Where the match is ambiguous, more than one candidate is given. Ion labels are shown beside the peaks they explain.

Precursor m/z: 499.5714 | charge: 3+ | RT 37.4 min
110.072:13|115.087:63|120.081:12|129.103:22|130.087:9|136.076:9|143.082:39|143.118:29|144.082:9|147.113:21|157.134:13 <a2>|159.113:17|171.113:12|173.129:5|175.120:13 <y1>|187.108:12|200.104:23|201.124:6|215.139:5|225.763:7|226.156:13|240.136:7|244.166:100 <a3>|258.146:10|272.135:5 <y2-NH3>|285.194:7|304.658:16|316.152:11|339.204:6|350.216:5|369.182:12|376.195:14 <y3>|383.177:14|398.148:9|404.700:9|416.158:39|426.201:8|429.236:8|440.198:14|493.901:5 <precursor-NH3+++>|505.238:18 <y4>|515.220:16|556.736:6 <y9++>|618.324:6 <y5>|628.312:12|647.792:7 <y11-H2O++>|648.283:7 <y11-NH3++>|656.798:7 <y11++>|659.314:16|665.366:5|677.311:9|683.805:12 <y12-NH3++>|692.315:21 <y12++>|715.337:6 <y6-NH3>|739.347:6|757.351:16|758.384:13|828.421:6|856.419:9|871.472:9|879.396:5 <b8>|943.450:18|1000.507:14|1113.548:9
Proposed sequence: LASINVENIESNR with a calcium ion in place of two protons (+37.947 Da) (unlocalised)
Match confidence: 90%

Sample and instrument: For digestion, trypsin was used. Spectra were acquired by HCD fragmentation.